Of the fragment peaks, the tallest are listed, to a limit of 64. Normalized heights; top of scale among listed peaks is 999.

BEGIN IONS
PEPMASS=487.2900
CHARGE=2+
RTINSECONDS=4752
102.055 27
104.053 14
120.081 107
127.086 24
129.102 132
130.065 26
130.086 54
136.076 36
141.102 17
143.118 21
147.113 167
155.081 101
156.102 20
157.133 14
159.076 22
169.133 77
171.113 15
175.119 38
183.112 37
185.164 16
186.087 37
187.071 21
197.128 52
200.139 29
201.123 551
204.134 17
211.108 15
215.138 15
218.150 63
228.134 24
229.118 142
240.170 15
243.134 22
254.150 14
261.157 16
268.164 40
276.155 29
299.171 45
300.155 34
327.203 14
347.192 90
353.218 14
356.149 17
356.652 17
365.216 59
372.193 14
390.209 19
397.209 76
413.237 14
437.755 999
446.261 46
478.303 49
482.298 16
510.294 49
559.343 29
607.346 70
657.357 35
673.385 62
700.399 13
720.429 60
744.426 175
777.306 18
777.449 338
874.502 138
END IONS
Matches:
#1 VPGLEIFAK	near certain, 99%
Elemental formula: C47H76N10O12 | Monoisotopic mass: 972.5644 Da | Cleavages seen: 8 of 8 | Measured neutral mass: 972.565 Da
Interpreted peaks:
y1 147.113
y2 218.150
y3 365.216
y4 478.303
y5 607.346
y6 720.429
y7 777.449
y8 874.502
y8²⁺ 437.755
b2 197.128
b3 254.150
y1-H2O 129.102
y1-NH3 130.086
y2-H2O 200.139
y2-NH3 201.123
a2 169.133
int PG-CO 127.086
int GL-CO 143.118
int PG 155.081
int GL 171.113
int LE-CO 215.138
int LE 243.134
int PGL 268.164
int GLE 300.155
int PGLE 397.209
int GLEI 413.237
int PGLEI 510.294
int PGLEIF 657.357
immonium E 102.055
immonium F 120.081

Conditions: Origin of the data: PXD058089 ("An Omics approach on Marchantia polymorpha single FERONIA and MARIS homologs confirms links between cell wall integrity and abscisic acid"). The material is from Marchantia polymorpha. The digesting enzyme was trypsin. Instrument: Q Exactive Plus, HCD.